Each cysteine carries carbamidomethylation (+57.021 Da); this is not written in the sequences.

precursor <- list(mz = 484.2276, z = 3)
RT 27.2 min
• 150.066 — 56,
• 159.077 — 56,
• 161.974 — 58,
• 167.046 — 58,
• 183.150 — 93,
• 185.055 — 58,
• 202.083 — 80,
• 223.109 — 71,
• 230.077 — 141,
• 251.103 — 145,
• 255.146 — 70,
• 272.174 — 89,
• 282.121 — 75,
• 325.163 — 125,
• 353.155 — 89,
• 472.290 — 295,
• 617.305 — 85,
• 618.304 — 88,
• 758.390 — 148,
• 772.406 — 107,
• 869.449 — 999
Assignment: NDASGHPGNESLPR [90%]
Molecular formula: C58H91N21O23
Theoretical neutral mass: 1449.6597 Da
Precursor error: +0.9 ppm
Share of listed intensity explained: 64%
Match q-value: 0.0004
Order not shown by the fragments: N1-D2, A3-H6, G8-E10, S11-L12, P13-R14
Fragment annotation: y_2 = 272.17, y_4 = 472.29, y_7 = 772.41, y_8 = 869.45, b_2 = 230.08, y_2-NH3 = 255.15, a_2 = 202.08, internal-AS = 159.08, internal-SGH = 282.12

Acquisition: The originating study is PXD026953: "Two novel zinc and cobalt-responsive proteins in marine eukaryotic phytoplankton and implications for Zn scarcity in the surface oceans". Sample details: organism: Thalassiosira pseudonana; strain: CCMP1335; material: whole cells; treatment: cobalt added (no zinc); time: log phase; medium: EDTA-buffered trace metal seawater medium. The proteins underwent trypsin digestion. Instrument: Q Exactive.